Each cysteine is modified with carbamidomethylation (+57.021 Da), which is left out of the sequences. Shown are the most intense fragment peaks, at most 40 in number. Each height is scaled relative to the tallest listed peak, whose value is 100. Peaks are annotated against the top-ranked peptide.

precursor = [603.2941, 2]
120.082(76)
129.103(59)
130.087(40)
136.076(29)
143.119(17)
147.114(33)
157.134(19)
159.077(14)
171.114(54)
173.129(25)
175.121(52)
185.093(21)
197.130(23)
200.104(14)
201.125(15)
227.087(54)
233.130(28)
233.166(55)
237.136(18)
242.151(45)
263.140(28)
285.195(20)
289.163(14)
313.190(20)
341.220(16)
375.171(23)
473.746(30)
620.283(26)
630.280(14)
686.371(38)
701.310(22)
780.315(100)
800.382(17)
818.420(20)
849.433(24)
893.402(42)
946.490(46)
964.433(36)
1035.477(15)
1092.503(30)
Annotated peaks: 175.12 [y1], 289.16 [y2], 620.28 [y4], 780.32 [y5], 893.40 [y6], 964.43 [y7], 1035.48 [y8], 1092.50 [y9], 171.11 [b2], 242.15 [b3], 313.19 [b4], 143.12 [a2], 285.20 [a4], 200.10 [internal GAA]
Proposed sequence: LGAAICW[+15.9949]ENR
Confidence in the match: uncertain, 55%
Not ruled out: IGAAICW[+15.9949]ENR (outside chance, 15%)
Neutral mass: 1204.574 Da

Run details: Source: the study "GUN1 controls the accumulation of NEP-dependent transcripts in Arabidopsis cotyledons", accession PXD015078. The sample is from Arabidopsis thaliana. Protease for the digest: trypsin. What were the spectra measured on? Q Exactive.